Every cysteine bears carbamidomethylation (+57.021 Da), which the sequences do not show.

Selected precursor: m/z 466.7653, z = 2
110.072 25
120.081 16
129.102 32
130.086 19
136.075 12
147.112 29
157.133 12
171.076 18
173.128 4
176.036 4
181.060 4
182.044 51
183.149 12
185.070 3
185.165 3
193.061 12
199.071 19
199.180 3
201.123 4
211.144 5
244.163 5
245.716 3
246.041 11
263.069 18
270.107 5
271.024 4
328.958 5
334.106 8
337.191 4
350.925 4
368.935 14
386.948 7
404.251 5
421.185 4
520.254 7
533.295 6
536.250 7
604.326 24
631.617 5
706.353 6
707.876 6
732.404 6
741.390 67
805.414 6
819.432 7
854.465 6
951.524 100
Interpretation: ISLVVCNK
Estimated confidence: 90%
PTMs: only the fixed ones; Formula: C40H73N11O12S; Calculated monoisotopic mass: 931.5161 Da; Matched intensity: 18%; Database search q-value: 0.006; Protein match: PAZ and PIWI domain protein (GSPATT00021895001, A0E0B0); Position in protein: 634-641; Taxon: Paramecium tetraurelia; Precursor neutral mass: 931.516 Da; Residues whose order the peaks leave open: L3-V4, C6-N7
Assignments:
129.10: y1-H2O
130.09: y1-NH3
147.11: y1
173.13: a2
201.12: b2
421.19: y3
520.25: y4
732.40: y6
819.43: y7
Another precursor seems to contribute: DM(ox)ALPLHAETGVK, 3+, precursor 466.57. Ions: b2 263.07, b3 334.11, y4 404.25, y5 533.30, y6 604.33, y7 741.39, y8 854.47, y9 951.52

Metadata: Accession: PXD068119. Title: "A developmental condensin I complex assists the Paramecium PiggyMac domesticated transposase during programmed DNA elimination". Taxonomy: Paramecium tetraurelia. Peptides were produced with trypsin as the protease. The spectra were recorded on timsTOF Pro 2.